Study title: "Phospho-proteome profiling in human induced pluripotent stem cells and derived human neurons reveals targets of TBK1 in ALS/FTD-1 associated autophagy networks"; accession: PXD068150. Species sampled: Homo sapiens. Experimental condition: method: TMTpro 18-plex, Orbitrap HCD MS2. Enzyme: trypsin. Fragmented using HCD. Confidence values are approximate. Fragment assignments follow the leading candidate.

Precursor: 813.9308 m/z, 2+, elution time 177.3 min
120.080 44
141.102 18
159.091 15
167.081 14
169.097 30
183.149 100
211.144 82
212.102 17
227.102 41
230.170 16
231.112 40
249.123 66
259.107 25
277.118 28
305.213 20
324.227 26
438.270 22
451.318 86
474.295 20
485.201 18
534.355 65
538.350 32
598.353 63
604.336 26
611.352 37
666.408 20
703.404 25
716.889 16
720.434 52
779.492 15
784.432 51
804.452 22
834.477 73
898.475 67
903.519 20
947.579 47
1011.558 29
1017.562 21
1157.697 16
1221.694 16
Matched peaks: 451.318: y1 +K(tmtpro), 598.353: y2 +M(ox), 784.432: y3 +W, 898.475: y4 +N, 1011.558: y5 +L, 1221.694: y7 +PL, 611.352: y7²⁺, 277.118: b2 +EF, 534.355: y2-CH4SO, 720.434: y3-CH4SO, 834.477: y4-CH4SO, 1157.697: y7-CH4SO, 259.107: b2-H2O, 485.201: b4-H2O, 249.123: a2, 324.227: internal-PLL, 438.270: internal-PLLN, 120.080: imm F, 159.091: imm W, 305.213: cleaved tag
Matches:
1. EFEPLLNWM(ox)K(tmtpro)	high
Precursor error: +1.4 ppm; Intensity explained: 57%; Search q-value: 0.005; Organism: Homo sapiens; Observed mass: 1625.847 Da; Residues the ladder does not order: E1-F2, P4-L5